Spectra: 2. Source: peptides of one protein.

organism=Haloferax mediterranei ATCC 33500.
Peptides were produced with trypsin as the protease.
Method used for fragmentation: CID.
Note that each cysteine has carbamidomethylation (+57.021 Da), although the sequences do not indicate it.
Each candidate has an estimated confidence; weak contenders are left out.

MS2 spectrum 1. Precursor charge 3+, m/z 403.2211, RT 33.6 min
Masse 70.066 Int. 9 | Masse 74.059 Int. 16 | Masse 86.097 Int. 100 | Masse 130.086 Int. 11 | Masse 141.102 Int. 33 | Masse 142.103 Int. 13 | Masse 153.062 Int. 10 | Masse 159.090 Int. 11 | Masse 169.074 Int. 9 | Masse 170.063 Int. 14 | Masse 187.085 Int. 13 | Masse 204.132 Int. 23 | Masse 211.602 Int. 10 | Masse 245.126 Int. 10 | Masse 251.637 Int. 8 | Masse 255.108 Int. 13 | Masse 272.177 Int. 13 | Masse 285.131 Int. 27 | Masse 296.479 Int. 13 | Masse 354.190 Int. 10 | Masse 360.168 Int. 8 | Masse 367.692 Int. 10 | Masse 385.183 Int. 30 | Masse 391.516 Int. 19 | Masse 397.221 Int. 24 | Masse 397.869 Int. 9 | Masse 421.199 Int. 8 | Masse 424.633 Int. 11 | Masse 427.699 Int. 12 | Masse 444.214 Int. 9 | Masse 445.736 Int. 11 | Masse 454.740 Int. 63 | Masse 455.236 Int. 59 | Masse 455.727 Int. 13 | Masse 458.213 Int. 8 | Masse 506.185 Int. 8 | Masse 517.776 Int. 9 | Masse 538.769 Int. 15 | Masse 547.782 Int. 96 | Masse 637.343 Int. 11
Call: LWDRPDHIR
Match confidence: 90%
Fragment ions: 637.343 (y5), 397.221 (y6++), 454.740 (y7++), 547.782 (y8++), 445.736 (y7-H2O++), 538.769 (y8-H2O++), 272.177 (a2), 458.213 (int(WDR)), 70.066 (immonium P), 86.097 (immonium L/I), 159.090 (immonium W)

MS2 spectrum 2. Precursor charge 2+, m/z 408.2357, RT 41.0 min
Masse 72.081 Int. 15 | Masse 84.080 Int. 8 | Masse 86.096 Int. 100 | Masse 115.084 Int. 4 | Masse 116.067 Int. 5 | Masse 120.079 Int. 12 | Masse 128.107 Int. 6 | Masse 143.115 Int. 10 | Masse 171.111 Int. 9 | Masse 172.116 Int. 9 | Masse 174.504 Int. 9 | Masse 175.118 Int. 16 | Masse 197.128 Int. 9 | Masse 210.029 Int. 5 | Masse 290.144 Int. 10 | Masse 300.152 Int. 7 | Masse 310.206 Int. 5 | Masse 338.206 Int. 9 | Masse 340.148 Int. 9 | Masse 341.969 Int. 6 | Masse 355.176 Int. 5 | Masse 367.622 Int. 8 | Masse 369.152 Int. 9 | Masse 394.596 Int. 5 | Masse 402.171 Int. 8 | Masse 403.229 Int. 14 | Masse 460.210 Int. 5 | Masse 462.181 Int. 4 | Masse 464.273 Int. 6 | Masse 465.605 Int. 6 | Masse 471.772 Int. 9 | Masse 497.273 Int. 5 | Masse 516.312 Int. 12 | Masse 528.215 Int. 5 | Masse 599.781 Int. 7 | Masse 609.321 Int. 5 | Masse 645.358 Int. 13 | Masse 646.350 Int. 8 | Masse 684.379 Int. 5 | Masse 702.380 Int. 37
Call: LGELLDR
Match confidence: 99%
Fragment ions: 175.118 (y1), 290.144 (y2), 403.229 (y3), 516.312 (y4), 645.358 (y5), 702.380 (y6), 171.111 (b2), 300.152 (b3), 684.379 (y6-H2O), 86.096 (immonium L/I)

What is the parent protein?
Type I phosphodiesterase/nucleotide pyrophosphatase (HFX_1586, I3R4Y2).

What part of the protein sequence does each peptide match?
LWDRPDHIR (208-216), LGELLDR (226-232).

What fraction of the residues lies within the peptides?
Covered residues: 16/517 (3%).